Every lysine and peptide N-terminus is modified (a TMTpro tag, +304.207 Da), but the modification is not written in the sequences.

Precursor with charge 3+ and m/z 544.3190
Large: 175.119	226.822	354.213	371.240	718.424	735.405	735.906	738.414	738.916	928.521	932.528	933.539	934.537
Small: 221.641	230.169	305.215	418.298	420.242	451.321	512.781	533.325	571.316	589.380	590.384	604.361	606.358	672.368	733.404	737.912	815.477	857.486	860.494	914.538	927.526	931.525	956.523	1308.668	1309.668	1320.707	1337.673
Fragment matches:
ion	m/z
y1 +R	175.119
y7++	606.358
b1 +D	420.242
b2 +I	533.325
b3 +A	604.361
b4 +E	733.404
cleaved tag	305.215
Putative IDs:
1. DIAEQYKR | 0.90
Formula: C60[13C]14H121N15[15N]4O21
Precursor mass error: +1.0 ppm
Share of listed intensity explained: 9%
Backbone bonds with an ion: 5 of 7
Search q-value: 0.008
Neutral mass: 1629.935 Da
Order not shown by the fragments: Q5-K7

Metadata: The peptides result from digestion with trypsin. The experiment used Orbitrap Fusion Lumos as its mass spectrometer.